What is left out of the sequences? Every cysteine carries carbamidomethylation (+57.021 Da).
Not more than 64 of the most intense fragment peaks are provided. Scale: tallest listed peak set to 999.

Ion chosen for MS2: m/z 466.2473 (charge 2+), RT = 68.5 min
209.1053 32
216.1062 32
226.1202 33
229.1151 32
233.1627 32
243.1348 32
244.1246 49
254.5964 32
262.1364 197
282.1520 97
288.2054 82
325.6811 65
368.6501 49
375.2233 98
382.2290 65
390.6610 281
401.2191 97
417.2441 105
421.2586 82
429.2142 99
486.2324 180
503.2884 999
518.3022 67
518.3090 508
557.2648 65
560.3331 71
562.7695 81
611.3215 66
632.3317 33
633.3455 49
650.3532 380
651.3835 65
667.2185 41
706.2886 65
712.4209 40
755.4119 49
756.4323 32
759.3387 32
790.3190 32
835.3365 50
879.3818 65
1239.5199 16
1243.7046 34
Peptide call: [Gln->pyro-Glu]-QGLFGALDK, probability 98%
Modifications: cyclisation to pyroglutamate on the N-terminus; Chemical formula: C43H66N10O13; Precursor mass error: -1.1 ppm; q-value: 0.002; Order taken from the database: Q1-L3, D8-K9
Assigned peaks: 243.13 is y(5)-18^2; 244.12 is y(2)-18; 262.14 is y(2); 325.68 is y(6)^2; 375.22 is y(3); 401.22 is a(4); 429.21 is b(4); 486.23 is b(5); 503.29 is y(5); 557.26 is b(6); 632.33 is y(6)-18; 650.35 is y(6)

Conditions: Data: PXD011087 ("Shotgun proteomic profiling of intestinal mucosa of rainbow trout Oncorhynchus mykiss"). The sample material stems from Oncorhynchus mykiss. Sample conditions: material: posterior intestinal mucosa; treatment: Yersinia ruckeri biotype 2 (A7959-11) bath exposure; time: 3 days post exposure; extract: FASP tryptic digest. Proteolytic enzyme: trypsin. Tandem mass spectra were obtained on TripleTOF 5600.